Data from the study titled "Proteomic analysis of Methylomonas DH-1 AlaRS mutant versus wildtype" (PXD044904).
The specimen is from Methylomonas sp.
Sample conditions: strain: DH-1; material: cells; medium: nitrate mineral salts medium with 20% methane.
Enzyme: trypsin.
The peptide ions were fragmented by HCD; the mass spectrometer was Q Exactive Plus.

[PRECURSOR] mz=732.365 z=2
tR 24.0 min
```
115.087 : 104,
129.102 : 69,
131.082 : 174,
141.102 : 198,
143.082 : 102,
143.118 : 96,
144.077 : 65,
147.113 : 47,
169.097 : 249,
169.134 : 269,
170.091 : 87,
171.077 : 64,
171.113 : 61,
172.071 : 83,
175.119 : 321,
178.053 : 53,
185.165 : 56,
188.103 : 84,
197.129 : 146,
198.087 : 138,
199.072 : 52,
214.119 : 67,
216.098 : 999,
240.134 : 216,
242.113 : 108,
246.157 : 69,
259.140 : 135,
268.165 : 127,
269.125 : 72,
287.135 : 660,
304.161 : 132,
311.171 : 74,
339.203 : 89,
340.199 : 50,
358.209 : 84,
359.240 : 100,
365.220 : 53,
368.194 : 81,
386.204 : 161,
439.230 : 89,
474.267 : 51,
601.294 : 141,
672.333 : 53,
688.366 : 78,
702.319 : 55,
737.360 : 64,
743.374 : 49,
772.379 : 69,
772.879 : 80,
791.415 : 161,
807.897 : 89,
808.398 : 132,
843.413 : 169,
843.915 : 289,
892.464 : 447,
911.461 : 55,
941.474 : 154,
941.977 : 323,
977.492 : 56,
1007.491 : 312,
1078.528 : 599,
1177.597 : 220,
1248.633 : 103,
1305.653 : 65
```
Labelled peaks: 131.082 = a1, 143.118 = internal AV-CO, 144.077 = internal GN-CO, 171.113 = internal AV, 172.071 = internal GN, 175.119 = y1, 188.103 = a2, 198.087 = b2-H2O, 216.098 = b2, 246.157 = y2, 259.140 = a3, 269.125 = b3-H2O, 287.135 = b3, 358.209 = a4, 359.240 = y3, 368.194 = b4-H2O, 386.204 = b4, 439.230 = b5-H2O, 791.415 = y7, 892.464 = y8, 1007.491 = y9, 1078.528 = y10, 1177.597 = y11, 1248.633 = y12, 1305.653 = y13
Best hit: (cam)-TGAVADTGNFNIAR
Match confidence: 0.75
Observed mass: 1462.715 Da